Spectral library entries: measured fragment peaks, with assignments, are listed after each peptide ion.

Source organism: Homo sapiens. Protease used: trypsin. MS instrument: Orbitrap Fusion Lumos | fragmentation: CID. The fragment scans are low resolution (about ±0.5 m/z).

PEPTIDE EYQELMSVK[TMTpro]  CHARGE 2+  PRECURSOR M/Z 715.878
275.97(7)
294.08(13)
451.34(100) y1
451.92(5)
452.32(10)
493.78(6)
505.05(14)
543.71(6)
548.39(10)
550.42(18) y2
625.49(6)
637.43(26) y3
659.24(8)
662.43(11)
663.32(19) b5
668.78(6)
683.97(27)
691.09(5)
691.42(7)
706.79(8) precursor-H2O^2
707.31(10)
729.78(7)
732.86(6)
733.33(5)
744.41(5)
757.53(6)
768.48(18) y4
776.23(5) b6-H2O
794.34(20) b6
795.32(5) b6 iso1
831.41(20)
832.35(7)
881.40(16) b7
944.43(9)
962.44(35) b8-H2O
963.44(11)
980.45(29) b8
1010.53(5) y6
1270.63(5)
1275.77(6)
Confidence: near certain